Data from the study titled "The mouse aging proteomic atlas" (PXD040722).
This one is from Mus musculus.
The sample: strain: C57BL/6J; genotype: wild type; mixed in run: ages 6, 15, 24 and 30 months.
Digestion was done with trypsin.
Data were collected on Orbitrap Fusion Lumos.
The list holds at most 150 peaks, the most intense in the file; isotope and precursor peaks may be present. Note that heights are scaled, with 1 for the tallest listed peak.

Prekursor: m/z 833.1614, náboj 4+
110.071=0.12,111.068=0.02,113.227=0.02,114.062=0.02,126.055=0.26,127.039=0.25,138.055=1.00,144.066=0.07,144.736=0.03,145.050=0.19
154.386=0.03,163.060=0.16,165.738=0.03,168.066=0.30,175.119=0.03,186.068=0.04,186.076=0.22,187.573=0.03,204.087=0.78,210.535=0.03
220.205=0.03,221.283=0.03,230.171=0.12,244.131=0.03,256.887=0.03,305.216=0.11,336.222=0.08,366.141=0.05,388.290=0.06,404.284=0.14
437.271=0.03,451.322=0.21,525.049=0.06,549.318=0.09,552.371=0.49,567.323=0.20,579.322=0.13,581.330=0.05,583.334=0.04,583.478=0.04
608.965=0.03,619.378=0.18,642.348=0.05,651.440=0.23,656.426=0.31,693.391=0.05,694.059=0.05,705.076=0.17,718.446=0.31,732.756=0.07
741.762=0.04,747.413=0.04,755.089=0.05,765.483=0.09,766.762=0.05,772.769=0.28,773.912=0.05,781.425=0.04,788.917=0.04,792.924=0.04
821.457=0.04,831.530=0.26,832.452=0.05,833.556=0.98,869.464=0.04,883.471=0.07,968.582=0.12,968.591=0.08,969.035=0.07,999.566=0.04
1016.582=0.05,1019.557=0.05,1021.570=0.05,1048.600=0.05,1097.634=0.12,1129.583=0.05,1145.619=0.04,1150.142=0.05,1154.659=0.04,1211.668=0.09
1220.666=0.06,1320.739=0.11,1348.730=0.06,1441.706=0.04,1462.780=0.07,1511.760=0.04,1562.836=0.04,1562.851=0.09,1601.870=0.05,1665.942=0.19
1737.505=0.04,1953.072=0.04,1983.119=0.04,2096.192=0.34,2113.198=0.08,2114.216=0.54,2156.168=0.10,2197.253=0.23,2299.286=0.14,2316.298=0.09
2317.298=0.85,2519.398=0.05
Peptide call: [TMTpro]-VSQVLHEGGHNVTK[TMTpro] plus an N-glycan near 1216 Da; its composition is open
How sure: probable, 90%
Neutral mass: 3328.616 Da
Labelled peaks:
110.071 imm(H)
138.055 HexNAc fragment oxonium
144.066 HexNAc fragment oxonium
168.066 HexNAc-2H2O oxonium
186.076 HexNAc-H2O oxonium
204.087 HexNAc oxonium
305.216 tag ion
366.141 HexHexNAc oxonium
404.284 b1
451.322 y1
549.318 b7^2
552.371 y2
619.378 b3
651.440 y3
705.076 Y0^3
718.446 b4
765.483 y4
772.769 Y1^3
781.425 b12^2
831.530 b5
968.582 b6
999.566 y7-NH3
1016.582 y7
1097.634 b7
1145.619 y8
1154.659 b8
1211.668 b9
1320.739 a10
1348.730 b10
1462.780 b11
2113.198 Y0
2316.298 Y1
2519.398 Y2